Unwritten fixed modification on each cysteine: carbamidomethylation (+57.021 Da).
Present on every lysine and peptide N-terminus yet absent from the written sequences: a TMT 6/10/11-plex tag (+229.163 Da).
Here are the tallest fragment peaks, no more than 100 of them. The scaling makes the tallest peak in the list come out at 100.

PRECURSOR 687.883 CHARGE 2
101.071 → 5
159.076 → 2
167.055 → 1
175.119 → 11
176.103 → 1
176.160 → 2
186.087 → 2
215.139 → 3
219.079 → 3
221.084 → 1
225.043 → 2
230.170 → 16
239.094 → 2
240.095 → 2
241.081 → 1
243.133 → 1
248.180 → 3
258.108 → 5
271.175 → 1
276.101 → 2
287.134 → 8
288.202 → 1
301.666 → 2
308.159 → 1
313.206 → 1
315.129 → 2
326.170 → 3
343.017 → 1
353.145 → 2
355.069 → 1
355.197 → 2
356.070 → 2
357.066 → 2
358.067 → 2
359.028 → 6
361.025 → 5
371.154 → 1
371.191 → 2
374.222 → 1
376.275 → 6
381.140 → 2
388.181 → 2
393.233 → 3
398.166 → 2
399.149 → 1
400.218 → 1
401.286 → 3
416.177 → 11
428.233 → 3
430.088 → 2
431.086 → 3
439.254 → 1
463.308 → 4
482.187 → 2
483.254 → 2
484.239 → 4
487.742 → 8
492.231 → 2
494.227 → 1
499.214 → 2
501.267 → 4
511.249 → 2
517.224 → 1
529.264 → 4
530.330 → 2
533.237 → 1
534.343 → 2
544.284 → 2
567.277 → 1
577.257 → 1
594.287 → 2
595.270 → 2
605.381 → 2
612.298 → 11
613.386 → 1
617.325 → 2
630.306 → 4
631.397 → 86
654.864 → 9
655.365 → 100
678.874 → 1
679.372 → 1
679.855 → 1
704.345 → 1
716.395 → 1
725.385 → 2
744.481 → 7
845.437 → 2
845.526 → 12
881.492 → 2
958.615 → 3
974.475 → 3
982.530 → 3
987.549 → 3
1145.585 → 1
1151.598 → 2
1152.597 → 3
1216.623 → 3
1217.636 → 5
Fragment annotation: 175.119 (y1), 288.202 (y2), 401.286 (y3), 530.330 (y4), 982.530 (y8), 393.233 (b1), 617.325 (b3), 716.395 (b4), 845.437 (b5), 974.475 (b6), 487.742 (b6²⁺), 544.284 (b7²⁺), 271.175 (y2-NH3), 483.254 (y8-NH3²⁺), 678.874 (precursor-H2O²⁺), 679.372 (precursor-NH3²⁺), 230.170 (tag ion)
Call: YSHVEEILR
Certainty: highly likely, 90%
Mods: only the fixed ones | Formula: C59[13C]4H100N15[15N]O18 | Theoretical neutral mass: 1373.7506 Da | Cleavages seen: 7 of 8 | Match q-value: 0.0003 | Protein match: L-seryl-tRNA(Sec) selenium transferase (selA, A0ABX6NFL0) | Protein positions: 132-140 | Neutral mass: 1373.751 Da

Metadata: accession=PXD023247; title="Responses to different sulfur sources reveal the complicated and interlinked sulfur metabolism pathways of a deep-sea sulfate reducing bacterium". Organism: Oceanidesulfovibrio marinus. Experimental condition: run type: fraction series; strain: CS1; material: cells. Proteins were cut into peptides with trypsin. For these measurements the instrument was Q Exactive Plus and fragmentation was done by HCD.